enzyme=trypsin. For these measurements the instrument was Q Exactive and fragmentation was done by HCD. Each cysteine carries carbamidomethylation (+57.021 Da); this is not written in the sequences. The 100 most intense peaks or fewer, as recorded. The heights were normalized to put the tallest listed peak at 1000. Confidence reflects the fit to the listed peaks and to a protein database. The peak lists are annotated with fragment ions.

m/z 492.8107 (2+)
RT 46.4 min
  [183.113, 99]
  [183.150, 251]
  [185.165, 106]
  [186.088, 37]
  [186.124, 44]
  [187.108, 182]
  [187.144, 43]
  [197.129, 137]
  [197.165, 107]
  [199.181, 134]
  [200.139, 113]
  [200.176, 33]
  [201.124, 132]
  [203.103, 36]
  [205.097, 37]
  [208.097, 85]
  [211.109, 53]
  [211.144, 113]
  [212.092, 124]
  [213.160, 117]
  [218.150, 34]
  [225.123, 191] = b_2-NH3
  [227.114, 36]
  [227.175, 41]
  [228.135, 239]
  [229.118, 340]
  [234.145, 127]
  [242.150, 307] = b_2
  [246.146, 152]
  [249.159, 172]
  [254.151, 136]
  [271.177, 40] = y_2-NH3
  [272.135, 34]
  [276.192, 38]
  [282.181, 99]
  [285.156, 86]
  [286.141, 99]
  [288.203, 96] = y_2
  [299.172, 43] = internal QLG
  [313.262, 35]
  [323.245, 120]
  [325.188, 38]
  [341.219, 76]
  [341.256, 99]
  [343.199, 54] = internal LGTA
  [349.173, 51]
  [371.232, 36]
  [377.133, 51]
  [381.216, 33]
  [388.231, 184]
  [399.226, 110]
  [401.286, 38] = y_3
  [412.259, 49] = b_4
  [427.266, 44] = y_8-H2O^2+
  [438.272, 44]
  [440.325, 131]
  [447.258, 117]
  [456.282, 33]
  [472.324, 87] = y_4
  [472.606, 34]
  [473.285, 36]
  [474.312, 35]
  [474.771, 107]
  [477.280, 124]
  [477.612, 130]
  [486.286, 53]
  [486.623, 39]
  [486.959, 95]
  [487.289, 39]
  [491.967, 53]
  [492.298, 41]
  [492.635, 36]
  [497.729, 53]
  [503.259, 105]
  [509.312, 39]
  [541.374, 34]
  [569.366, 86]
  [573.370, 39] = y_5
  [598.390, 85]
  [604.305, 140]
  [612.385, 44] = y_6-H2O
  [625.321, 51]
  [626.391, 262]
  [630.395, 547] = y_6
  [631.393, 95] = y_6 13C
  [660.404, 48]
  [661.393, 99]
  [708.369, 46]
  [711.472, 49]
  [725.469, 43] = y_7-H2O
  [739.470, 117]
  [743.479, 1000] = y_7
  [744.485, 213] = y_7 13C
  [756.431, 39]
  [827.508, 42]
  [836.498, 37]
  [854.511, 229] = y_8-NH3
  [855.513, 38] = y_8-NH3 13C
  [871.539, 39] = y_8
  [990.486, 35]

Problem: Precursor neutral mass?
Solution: 983.607 Da [(m/z − 1.00728) × 2].

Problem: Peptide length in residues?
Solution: Residues: 9.

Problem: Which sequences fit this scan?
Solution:
* LQLGTALLR 90%

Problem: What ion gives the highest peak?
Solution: m/z 743.479 = y_7; the last 7 residues (LGTALLR), charge 1+.

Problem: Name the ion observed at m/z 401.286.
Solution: It is y_3 at m/z 401.286: the last 3 residues (LLR), charge 1+.

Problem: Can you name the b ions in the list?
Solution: b2 and b4.

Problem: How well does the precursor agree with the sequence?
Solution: The mass error is -6.0 ppm, as the calculated m/z is 492.8137.